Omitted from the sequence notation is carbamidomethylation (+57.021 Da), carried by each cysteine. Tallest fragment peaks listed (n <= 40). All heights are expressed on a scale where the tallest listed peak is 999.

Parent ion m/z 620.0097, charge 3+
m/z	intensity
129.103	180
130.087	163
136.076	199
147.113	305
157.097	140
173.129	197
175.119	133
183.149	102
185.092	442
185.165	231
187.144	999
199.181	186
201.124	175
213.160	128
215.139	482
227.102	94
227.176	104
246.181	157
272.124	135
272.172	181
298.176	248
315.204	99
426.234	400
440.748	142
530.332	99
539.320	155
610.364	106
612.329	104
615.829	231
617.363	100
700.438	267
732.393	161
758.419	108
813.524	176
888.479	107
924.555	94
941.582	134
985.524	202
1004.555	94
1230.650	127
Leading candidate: TLIVSNPEFVHEVFVK
Reliability: good
Elemental formula: C88H136N20O24; Bonds covered: 6 of 15; Protein: Putative cytochrome P450 CYP13A5 (cyp-13A5, Q27514); Residues: 77-92; Species: Caenorhabditis elegans; Neutral mass: 1857.007 Da; Order not fixed by the main ion series: T1-L2, I3-N6, P7-E8, F9-V10, H11-F14
Peak labels: 147.113 -> y1, 246.181 -> y2, 758.419 -> y6, 1004.555 -> y8, 1230.650 -> y10, 615.829 -> y10++, 215.139 -> b2, 129.103 -> y1-H2O, 130.087 -> y1-NH3, 187.144 -> a2
Probably mixed in: QITSISIEPGVDIEVTR, 3+, precursor 619.67. Ions: 175.119 -> y1, 617.363 -> y5, 732.393 -> y6, 888.479 -> y8, 985.524 -> y9

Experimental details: Species listed for the study: Caenorhabditis elegans and Homo sapiens. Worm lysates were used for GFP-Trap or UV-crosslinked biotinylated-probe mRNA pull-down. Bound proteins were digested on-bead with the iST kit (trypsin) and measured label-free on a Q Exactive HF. The proteins were cleaved with trypsin. Spectra were recorded on Q Exactive HF using HCD fragmentation.